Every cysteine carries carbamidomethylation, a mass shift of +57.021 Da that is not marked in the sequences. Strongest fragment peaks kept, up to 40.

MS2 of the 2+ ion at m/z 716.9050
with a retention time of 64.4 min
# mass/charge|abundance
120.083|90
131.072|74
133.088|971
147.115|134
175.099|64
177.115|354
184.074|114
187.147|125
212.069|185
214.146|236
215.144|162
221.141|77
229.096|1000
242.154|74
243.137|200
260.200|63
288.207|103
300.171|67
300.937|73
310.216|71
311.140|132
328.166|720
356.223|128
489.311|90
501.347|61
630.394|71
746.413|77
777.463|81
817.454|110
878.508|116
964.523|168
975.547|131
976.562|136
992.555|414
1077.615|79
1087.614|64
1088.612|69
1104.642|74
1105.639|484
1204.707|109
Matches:
1. NNVINTFEQLLK (prob. 99%)
Modified residues: none
Elemental formula: C64H105N17O20
Precursor error: +16.2 ppm
Matched intensity: 51%
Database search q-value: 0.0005
Protein match: Glutamate 5-kinase (proB, A0AAW8RA44)
Position in protein: 123-134
Protein's organism: Carnobacterium divergens
Observed mass: 1431.795 Da
Fragment assignments: [(147.12, "y1"), (260.20, "y2"), (501.35, "y4"), (630.39, "y5"), (777.46, "y6"), (878.51, "y7"), (992.56, "y8"), (1105.64, "y9"), (1204.71, "y10"), (229.10, "b2"), (328.17, "b3"), (1088.61, "y9-17"), (212.07, "b2-17"), (311.14, "b3-17"), (300.17, "a3"), (242.15, "int. QL"), (120.08, "imm(F)")]

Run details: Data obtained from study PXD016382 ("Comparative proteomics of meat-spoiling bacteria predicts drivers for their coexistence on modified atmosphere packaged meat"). Conditions of this sample: material: bacterial cells; medium: meat simulation medium; time: exponential growth phase. Protein cleavage by trypsin. Peptides were fragmented with HCD and the spectra were recorded on Q Exactive HF-X.